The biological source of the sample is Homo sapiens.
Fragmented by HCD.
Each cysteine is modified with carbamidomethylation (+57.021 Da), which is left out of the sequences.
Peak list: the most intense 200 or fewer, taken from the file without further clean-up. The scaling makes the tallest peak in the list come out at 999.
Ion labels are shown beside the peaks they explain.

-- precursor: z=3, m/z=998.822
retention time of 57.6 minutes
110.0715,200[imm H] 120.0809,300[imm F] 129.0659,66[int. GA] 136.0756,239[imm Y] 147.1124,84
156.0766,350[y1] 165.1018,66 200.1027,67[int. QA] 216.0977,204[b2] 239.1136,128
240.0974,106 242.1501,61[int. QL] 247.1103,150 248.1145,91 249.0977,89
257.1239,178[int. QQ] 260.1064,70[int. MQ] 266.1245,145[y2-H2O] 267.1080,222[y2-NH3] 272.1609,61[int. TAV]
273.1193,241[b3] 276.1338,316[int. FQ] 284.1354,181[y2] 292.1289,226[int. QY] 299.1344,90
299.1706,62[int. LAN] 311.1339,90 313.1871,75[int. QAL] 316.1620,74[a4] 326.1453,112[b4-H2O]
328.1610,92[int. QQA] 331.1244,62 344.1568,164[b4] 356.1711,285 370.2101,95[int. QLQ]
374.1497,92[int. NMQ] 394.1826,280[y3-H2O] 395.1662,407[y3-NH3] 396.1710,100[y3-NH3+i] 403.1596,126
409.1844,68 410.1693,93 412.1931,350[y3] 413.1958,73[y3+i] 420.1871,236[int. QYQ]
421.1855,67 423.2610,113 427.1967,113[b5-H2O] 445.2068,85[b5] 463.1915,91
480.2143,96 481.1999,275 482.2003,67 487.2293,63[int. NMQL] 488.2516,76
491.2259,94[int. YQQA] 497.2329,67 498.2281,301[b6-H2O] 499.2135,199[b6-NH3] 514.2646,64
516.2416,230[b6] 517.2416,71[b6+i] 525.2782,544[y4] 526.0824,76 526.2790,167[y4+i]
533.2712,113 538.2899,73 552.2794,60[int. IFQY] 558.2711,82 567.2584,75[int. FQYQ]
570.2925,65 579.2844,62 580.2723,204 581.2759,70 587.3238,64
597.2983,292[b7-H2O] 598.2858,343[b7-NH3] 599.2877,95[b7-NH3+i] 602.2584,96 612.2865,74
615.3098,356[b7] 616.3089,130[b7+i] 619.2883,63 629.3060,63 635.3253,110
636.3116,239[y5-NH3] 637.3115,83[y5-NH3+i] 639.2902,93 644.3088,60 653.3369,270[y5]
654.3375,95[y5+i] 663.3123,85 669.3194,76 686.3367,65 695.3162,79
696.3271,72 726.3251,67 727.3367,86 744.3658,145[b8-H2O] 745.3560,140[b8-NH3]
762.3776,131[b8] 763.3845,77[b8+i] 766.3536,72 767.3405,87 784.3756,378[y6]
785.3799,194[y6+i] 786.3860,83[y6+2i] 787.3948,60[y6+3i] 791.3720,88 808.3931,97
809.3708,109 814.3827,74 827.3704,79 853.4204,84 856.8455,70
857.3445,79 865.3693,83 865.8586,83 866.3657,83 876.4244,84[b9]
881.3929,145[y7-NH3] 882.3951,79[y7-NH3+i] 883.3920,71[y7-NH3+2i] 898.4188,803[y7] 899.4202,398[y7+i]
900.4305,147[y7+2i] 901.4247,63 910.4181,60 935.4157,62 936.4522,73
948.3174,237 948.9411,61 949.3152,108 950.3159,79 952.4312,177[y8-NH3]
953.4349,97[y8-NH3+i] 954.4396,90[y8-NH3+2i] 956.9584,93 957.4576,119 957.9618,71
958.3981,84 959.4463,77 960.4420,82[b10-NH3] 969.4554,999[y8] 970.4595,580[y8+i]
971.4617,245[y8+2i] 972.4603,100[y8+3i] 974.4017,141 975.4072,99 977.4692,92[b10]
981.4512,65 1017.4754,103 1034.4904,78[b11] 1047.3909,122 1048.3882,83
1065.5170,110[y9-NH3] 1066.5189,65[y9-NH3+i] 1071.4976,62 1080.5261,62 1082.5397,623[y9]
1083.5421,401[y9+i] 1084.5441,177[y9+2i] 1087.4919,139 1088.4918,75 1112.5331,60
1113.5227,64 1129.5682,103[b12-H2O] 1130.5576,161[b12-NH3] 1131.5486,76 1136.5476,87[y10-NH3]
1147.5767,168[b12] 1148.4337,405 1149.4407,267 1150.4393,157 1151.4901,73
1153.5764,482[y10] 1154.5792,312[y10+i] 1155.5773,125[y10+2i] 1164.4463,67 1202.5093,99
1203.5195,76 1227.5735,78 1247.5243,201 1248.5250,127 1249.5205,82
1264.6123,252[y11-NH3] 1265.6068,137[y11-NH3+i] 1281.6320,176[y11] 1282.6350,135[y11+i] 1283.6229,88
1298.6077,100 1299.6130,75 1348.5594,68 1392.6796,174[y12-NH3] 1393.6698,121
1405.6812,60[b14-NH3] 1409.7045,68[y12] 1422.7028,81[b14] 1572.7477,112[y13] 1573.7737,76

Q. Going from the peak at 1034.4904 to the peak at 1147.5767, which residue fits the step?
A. The separation is 113.0863, consistent with leucine or isoleucine (L/I) at residue mass 113.0841.

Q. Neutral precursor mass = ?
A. The value is 2993.444 Da, the product of (m/z − 1.00728) and 3.

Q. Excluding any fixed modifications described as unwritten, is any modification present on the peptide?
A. No, nothing to report.

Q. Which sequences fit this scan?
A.
#1 TNGATAVFNTGIFQYQQALANMQLQQH 99%

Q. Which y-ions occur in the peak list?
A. y1, y2, y3, y4, y5, y6, y7, y8, y9, y10, y11, y12 and y13.